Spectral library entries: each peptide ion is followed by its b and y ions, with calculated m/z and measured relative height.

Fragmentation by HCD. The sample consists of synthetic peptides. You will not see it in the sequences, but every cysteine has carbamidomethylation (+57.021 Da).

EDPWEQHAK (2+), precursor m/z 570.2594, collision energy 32
147.113 6 y1
218.150 8 y2
245.077 6 b2
355.209 10 y3
399.698 4 y6^2+
448.225 100 y7^2+
483.267 8 y4
505.738 3 y8^2+
612.310 27 y5
798.389 32 y6
895.442 19 y7

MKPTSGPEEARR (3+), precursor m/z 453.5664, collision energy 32
175.119 6 y1
260.143 3 b2
402.257 1 y3
407.712 2 y7^2+
451.228 7 y8^2+
501.752 10 y9^2+
550.278 100 y10^2+
602.297 5 b6
614.326 3 y11^2+
757.395 1 y6
901.449 1 y8
1002.496 1 y9

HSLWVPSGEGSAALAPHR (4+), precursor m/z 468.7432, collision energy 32
156.593 1 y2^2+
175.119 20 y1
205.119 18 y3^2+
225.098 29 b2
240.638 7 y4^2+
262.634 7 b4^2+
297.180 3 y5^2+
312.178 8 y2
332.698 2 y6^2+
338.182 25 b3
368.217 2 y7^2+
409.231 100 y3
417.214 4 y13^3+
440.243 3 y9^2+
480.268 67 y4
524.262 53 b4
533.275 3 y11^2+
576.791 3 y12^2+
593.352 37 y5
623.330 48 b5
625.318 27 y13^2+
664.389 25 y6
735.426 15 y7
822.458 6 y8
879.480 16 y9
1008.522 2 y10
1065.544 8 y11
1152.576 9 y12

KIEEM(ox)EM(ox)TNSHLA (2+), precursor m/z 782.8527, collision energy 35
203.139 28 y2
242.186 47 b2
340.198 91 y3
371.229 47 b3
427.230 34 y4
462.196 6 b7^2+
500.271 25 b4
533.221 3 y9^2+
541.273 22 y5
613.257 25 b10^2+
642.321 28 y6
647.307 12 b5
681.787 100 b11^2+
738.329 37 b12^2+
776.349 16 b6
789.356 12 y7
918.399 12 y8
923.385 9 b7
1024.433 9 b8
1065.434 9 y9
1138.475 19 b9
1194.477 6 y10
1225.508 34 b10
1323.519 9 y11

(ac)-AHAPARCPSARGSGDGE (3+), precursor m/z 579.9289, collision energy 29
148.060 2 y1
205.082 2 y2
251.114 41 b2
322.151 21 b3
323.675 2 b6^2+
403.690 2 b7^2+
531.251 2 b10^2+
660.292 1 y13^2+
708.818 100 y14^2+
744.336 59 y15^2+
767.352 5 b15^2+
795.863 4 b16^2+
812.866 2 y16^2+
932.407 2 y10

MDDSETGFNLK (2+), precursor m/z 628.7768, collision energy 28
147.113 13 y1
247.075 60 b2
260.197 8 y2
362.102 33 b3
374.240 18 y3
449.134 13 b4
521.308 13 y4
578.176 5 b5
578.330 49 y5
679.224 4 b6
679.377 90 y6
808.420 40 y7
895.452 54 y8
1010.479 100 y9
1125.506 94 y10

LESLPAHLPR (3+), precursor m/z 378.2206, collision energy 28
175.119 2 y1
243.134 11 b2
261.661 23 y4^2+
272.172 11 y2
297.180 7 y5^2+
330.166 2 b3
345.706 100 y6^2+
385.256 13 y3
402.248 7 y7^2+
445.764 7 y8^2+
510.285 7 y9^2+
522.315 17 y4
593.352 12 y5
690.405 63 y6
803.489 1 y7

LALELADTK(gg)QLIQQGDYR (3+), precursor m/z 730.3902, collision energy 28
175.119 8 y1
185.128 49 b2
298.213 19 b3
338.182 41 y2
383.678 4 y6^2+
427.255 36 b4
440.220 3 y7^2+
453.209 3 y3
510.231 30 y4
540.339 8 b5
560.791 2 y9^2+
599.327 6 b10^2+
611.376 6 b6
638.289 44 y5
655.869 2 b11^2+
681.860 11 y10^2+
726.403 5 b7
732.384 13 y11^2+
766.348 100 y6
789.897 16 y12^2+
825.416 37 y13^2+
827.451 5 b8
879.432 54 y7
881.958 35 y14^2+
946.479 28 y15^2+
992.516 32 y8
1003.021 20 y16^2+
1038.540 11 y17^2+
1069.589 4 b9
1120.575 29 y9
1197.647 7 b10
1310.731 5 b11
1362.712 4 y10

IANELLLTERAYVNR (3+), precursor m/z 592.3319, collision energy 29
175.119 3 y1
185.128 18 b2
299.171 4 b3
389.720 3 y6^2+
428.214 5 b4
454.241 2 y7^2+
504.765 9 y8^2+
541.298 2 b5
561.307 20 y9^2+
617.849 36 y10^2+
622.331 2 y5
674.391 38 y11^2+
738.912 22 y12^2+
743.917 2 b13^2+
778.432 2 y6
795.934 100 y13^2+
831.452 80 y14^2+

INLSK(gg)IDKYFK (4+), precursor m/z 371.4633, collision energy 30
147.113 86 y1
228.134 62 b2
293.173 18 y4^2+
294.181 91 y2
350.687 18 y5^2+
407.229 21 y6^2+
457.245 66 y3
528.298 21 y7^2+
571.814 87 y8^2+
585.340 52 y4
628.356 23 y9^2+
700.366 77 y5
813.451 100 y6

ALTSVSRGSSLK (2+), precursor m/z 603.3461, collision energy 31
147.113 59 y1
185.128 50 b2
260.197 12 y2
286.176 19 b3
347.229 8 y3
460.762 18 y9^2+
491.282 7 y5
511.285 100 y10^2+
567.828 37 y11^2+
715.410 6 b7
734.416 31 y7
833.484 22 y8
920.516 50 y9
946.495 27 b10
1021.564 81 y10
1059.579 42 b11

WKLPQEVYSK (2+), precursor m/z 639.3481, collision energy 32
147.113 11 y1
234.145 8 y2
315.182 27 b2
397.208 7 y3
425.719 8 y7^2+
428.266 40 b3
482.261 1 y8^2+
496.277 7 y4
546.308 6 y9^2+
625.319 6 y5
753.378 3 y6
850.430 100 y7
963.515 57 y8
1044.551 1 b8
1091.609 5 y9
1131.583 2 b9

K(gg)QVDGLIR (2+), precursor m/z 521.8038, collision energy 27
175.119 12 y1
288.203 7 y2
371.204 23 b2
401.287 2 y3
458.309 27 y4
470.272 19 b3
573.336 45 y5
585.299 8 b4
672.404 100 y6
755.405 5 b6
800.462 32 y7
868.489 6 b7